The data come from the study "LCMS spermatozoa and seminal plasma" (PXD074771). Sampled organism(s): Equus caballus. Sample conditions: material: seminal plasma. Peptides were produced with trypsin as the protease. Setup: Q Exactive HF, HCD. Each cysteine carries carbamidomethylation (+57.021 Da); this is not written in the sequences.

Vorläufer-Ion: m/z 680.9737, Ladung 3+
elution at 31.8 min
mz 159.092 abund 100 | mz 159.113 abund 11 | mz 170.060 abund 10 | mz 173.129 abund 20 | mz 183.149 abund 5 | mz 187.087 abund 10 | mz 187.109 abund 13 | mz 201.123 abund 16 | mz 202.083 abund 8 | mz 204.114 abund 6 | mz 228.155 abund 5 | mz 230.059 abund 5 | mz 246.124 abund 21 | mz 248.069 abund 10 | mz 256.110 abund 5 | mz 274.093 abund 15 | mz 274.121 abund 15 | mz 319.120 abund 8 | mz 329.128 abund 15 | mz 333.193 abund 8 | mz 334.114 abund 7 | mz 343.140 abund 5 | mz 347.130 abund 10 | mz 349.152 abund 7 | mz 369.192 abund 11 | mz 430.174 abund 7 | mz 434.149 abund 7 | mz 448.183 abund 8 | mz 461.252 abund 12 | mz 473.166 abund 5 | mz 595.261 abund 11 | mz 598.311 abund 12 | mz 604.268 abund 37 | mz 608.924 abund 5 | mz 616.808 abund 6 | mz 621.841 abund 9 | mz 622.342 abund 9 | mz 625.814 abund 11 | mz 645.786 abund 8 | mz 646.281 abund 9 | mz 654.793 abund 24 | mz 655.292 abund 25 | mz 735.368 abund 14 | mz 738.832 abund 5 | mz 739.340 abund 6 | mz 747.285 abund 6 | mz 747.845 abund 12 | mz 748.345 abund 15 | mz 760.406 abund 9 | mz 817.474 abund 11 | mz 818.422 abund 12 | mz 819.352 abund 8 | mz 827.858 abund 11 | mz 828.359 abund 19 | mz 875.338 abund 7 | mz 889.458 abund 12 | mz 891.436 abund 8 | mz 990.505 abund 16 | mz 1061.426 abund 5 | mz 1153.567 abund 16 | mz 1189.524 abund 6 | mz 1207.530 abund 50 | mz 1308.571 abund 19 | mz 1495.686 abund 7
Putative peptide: ISWCSVTPN(-17.03)YDHHGAWK (more likely than not)
Identified fragments:
mz 159.092 abund 100 "imm(W)" | mz 159.113 abund 11 "SV-CO internal" | mz 170.060 abund 10 "n/a" | mz 173.129 abund 20 "a2" | mz 183.149 abund 5 "n/a" | mz 187.087 abund 10 "n/a" | mz 187.109 abund 13 "SV internal" | mz 201.123 abund 16 "b2" | mz 202.083 abund 8 "n/a" | mz 204.114 abund 6 "n/a" | mz 228.155 abund 5 "n/a" | mz 230.059 abund 5 "CS-H2O internal" | mz 246.124 abund 21 "SW-CO internal" | mz 248.069 abund 10 "CS internal" | mz 256.110 abund 5 "SW-H2O internal" | mz 274.093 abund 15 "n/a" | mz 274.121 abund 15 "SW internal" | mz 319.120 abund 8 "n/a" | mz 329.128 abund 15 "n/a" | mz 333.193 abund 8 "y2" | mz 334.114 abund 7 "n/a" | mz 343.140 abund 5 "n/a" | mz 347.130 abund 10 "n/a" | mz 349.152 abund 7 "n/a" | mz 369.192 abund 11 "b3-H2O" | mz 430.174 abund 7 "n/a" | mz 434.149 abund 7 "SWC internal" | mz 448.183 abund 8 "CSVT internal" | mz 461.252 abund 12 "y4" | mz 473.166 abund 5 "PN(-17.03)YD internal" | mz 595.261 abund 11 "y10-H2O^2+" | mz 598.311 abund 12 "y5" | mz 604.268 abund 37 "y10^2+" | mz 608.924 abund 5 "n/a" | mz 616.808 abund 6 "n/a" | mz 621.841 abund 9 "n/a" | mz 622.342 abund 9 "n/a" | mz 625.814 abund 11 "n/a" | mz 645.786 abund 8 "y11-H2O^2+" | mz 646.281 abund 9 "y11-NH3^2+" | mz 654.793 abund 24 "y11^2+" | mz 655.292 abund 25 "y11^2+ 13C" | mz 735.368 abund 14 "y6" | mz 738.832 abund 5 "y13-H2O^2+" | mz 739.340 abund 6 "y13-H2O^2+ 13C" | mz 747.285 abund 6 "PN(-17.03)YDHH internal" | mz 747.845 abund 12 "y13^2+" | mz 748.345 abund 15 "y13^2+ 13C" | mz 760.406 abund 9 "n/a" | mz 817.474 abund 11 "n/a" | mz 818.422 abund 12 "n/a" | mz 819.352 abund 8 "b14^2+" | mz 827.858 abund 11 "y14^2+" | mz 828.359 abund 19 "y14^2+ 13C" | mz 875.338 abund 7 "n/a" | mz 889.458 abund 12 "n/a" | mz 891.436 abund 8 "n/a" | mz 990.505 abund 16 "n/a" | mz 1061.426 abund 5 "n/a" | mz 1153.567 abund 16 "n/a" | mz 1189.524 abund 6 "y10-H2O" | mz 1207.530 abund 50 "y10" | mz 1308.571 abund 19 "y11" | mz 1495.686 abund 7 "n/a"